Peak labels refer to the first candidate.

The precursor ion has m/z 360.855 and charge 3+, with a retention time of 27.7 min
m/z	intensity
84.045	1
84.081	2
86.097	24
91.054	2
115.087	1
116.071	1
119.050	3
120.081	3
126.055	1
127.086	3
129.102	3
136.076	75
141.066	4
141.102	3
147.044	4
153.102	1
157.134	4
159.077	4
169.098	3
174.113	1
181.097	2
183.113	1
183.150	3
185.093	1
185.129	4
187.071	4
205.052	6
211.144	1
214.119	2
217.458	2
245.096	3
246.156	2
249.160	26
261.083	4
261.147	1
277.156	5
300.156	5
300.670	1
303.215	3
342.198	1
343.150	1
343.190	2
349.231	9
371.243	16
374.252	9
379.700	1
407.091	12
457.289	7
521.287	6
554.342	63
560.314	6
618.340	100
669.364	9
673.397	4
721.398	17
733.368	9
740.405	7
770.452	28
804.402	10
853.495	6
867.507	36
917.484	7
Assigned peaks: 246.156 = y2; 374.252 = y3; 521.287 = y4; 261.147 = y4(2+); 618.340 = y5; 733.368 = y6; 804.402 = y7; 917.484 = y8; 277.156 = b2; 457.289 = y4-CH4SO; 554.342 = y5-CH4SO; 669.364 = y6-CH4SO; 740.405 = y7-CH4SO; 853.495 = y8-CH4SO; 249.160 = a2; 157.134 = int LA-CO; 159.077 = int AD-CO; 185.129 = int LA; 187.071 = int AD; 245.096 = int PM[+15.9949]; 300.156 = int LAD; 84.081 = immonium K-NH3; 86.097 = immonium L/I; 136.076 = immonium Y
Match: YLADPM[+15.9949]KAR
Assignment confidence: 99%
Next best: n/a
Formula: C47H77N13O14S
Observed mass: 1079.543 Da
Apparently also in the isolation window: NVPPIQEKR, charge 3, m/z 360.88; its peaks: 214.119 = b2; 303.215 = y2; 560.314 = y4; 673.397 = y5; 770.452 = y6; 867.507 = y7

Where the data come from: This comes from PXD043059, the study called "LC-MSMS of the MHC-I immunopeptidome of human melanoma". The origin of the sample is Homo sapiens. Sample conditions: extract: MHC class I immunoprecipitated peptides. Digestion: none; peptides measured without protease treatment. Recorded on orbitrap.